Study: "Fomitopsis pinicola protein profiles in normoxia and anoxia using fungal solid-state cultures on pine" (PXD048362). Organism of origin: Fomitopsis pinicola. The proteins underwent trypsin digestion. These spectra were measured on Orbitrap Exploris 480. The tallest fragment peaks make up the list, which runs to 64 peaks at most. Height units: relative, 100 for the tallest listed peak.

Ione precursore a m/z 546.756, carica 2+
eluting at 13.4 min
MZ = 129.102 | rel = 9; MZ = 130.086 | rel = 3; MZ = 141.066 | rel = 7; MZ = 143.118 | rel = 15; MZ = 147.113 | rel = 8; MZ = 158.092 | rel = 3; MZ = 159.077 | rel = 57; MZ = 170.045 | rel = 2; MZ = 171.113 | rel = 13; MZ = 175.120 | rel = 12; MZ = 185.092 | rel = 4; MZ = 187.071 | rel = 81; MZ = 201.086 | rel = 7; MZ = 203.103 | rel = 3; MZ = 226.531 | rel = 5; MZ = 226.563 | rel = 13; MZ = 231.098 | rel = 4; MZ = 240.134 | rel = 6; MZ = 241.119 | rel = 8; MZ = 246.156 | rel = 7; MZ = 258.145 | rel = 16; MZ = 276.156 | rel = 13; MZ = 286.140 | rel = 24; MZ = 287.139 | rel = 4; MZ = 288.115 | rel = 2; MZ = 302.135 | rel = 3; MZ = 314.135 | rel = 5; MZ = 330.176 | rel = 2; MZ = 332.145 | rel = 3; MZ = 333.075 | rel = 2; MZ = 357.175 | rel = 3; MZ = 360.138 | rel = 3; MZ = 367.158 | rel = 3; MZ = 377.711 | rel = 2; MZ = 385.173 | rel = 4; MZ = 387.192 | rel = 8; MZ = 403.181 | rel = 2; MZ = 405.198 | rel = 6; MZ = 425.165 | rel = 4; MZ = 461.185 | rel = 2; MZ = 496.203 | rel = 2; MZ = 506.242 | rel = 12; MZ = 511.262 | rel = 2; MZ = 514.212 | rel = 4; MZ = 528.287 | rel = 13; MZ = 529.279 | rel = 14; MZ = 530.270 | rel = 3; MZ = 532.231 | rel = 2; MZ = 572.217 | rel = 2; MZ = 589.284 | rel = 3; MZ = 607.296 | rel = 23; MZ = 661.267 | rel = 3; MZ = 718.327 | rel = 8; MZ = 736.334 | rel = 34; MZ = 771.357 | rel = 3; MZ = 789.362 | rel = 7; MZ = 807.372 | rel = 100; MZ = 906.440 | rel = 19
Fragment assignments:
147.113  y1
276.156  y2
405.198  y3
506.242  y4
607.296  y5
736.334  y6
807.372  y7
906.440  y8
187.071  b2
286.140  b3
357.175  b4
129.102  y1-H2O
130.086  y1-NH3
387.192  y3-H2O
589.284  y5-H2O
718.327  y6-H2O
789.362  y7-H2O
159.077  a2
258.145  a3
143.118  AV-CO internal
171.113  AV internal
185.092  TT-H2O internal
201.086  AE internal
203.103  TT internal
231.098  ET internal
302.135  AET internal
314.135  ETT-H2O internal
332.145  ETT internal
360.138  TEE internal
403.181  AETT internal
461.185  ETTE internal
Candidate: DAVAETTEEK - 99%
Share of listed intensity explained: 79%
Backbone bonds with an ion: 8 of 9
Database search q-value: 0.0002
Observed mass: 1091.497 Da
Residues the ladder does not order: D1-A2